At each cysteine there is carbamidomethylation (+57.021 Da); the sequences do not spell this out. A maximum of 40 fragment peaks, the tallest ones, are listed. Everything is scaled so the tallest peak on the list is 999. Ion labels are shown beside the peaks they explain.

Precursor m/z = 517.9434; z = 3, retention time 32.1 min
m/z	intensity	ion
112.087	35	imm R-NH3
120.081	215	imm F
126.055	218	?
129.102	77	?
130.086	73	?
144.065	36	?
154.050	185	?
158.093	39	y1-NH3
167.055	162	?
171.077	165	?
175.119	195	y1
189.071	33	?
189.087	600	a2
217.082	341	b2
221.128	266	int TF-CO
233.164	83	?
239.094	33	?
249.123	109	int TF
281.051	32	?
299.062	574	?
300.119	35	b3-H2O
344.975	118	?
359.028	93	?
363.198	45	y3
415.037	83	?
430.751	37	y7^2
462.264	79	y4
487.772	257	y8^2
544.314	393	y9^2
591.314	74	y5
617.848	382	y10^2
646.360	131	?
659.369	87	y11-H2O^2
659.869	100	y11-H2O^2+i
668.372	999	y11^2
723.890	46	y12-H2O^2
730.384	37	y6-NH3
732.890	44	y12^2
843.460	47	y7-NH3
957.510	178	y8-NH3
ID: SETFINLREVSTR
Assignment confidence: 99%
Modified residues: none
Calculated monoisotopic mass: 1550.8053 Da
Precursor error: +2.0 ppm
Explained intensity: 69%
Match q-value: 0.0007
Order not fixed by the main ion series: L7-R8, S11-T12

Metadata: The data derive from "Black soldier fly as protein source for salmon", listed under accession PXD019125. Sample origin: Salmo salar. Recorded for this sample: material: skin mucus; time: 7 weeks of feeding. Enzymatic digestion was performed using trypsin. Instrument used: Q Exactive. Fragmentation used: HCD.